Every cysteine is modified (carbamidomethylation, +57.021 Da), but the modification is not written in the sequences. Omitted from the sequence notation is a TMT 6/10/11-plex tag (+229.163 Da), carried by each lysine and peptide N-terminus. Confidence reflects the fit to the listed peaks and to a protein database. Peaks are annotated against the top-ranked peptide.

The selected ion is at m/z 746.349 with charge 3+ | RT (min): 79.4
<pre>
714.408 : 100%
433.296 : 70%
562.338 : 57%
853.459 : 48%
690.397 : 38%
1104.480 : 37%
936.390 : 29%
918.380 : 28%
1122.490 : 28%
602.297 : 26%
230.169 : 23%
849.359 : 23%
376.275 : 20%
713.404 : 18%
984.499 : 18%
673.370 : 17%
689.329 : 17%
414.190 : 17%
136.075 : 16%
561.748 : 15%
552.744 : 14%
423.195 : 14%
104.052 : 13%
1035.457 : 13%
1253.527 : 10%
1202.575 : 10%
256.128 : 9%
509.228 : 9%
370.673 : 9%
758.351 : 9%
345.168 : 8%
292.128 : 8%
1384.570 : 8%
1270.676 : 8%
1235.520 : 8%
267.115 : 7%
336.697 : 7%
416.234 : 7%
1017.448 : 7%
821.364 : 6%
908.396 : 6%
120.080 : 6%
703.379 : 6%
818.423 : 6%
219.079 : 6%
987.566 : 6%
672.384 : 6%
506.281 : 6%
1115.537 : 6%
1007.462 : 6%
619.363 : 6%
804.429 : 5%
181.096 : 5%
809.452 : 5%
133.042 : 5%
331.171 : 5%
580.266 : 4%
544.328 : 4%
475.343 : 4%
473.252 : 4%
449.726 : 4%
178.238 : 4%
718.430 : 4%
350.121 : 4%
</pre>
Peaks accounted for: 104.052 is imm(M); 133.042 is imm(C(cam)); 136.075 is imm(Y); 219.079 is int SM; 230.169 is intact tag; 292.128 is int YQ; 336.697 is y4-H2O(2+); 350.121 is int SMM; 376.275 is y1; 416.234 is b2; 433.296 is y2; 473.252 is b3; 544.328 is y3-H2O; 562.338 is y3; 602.297 is b4; 672.384 is y4-H2O; 673.370 is y4-NH3; 689.329 is b5; 690.397 is y4; 821.364 is a6; 849.359 is b6; 853.459 is y5; 908.396 is a7; 918.380 is b7-H2O; 936.390 is b7; 984.499 is y6; 1007.462 is a8; 1017.448 is b8-H2O; 1035.457 is b8; 1104.480 is b9-H2O; 1115.537 is y7; 1122.490 is b9; 1202.575 is y8; 1235.520 is b10-H2O; 1253.527 is b10; 1384.570 is b11
Candidate: ADGESCSVSMMYQEGK
Match probability: 99%
Close rivals: none
Modified residues: only the fixed ones
Molecular formula: C86[13C]8H151N21[15N]2O33S3
Monoisotopic mass: 2236.0216 Da
Backbone bonds with an ion: 14 of 15
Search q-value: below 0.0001
Protein match: Serpin family C member 1 (SERPINC1, A0ABI7WBG2)
Neutral mass: 2236.025 Da

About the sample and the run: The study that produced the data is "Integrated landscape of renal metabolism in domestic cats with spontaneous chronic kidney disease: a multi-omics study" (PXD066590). The sample comes from Felis catus. Sample details: material: kidney cortex. Cleaved with trypsin. MS instrument: Orbitrap Fusion Lumos.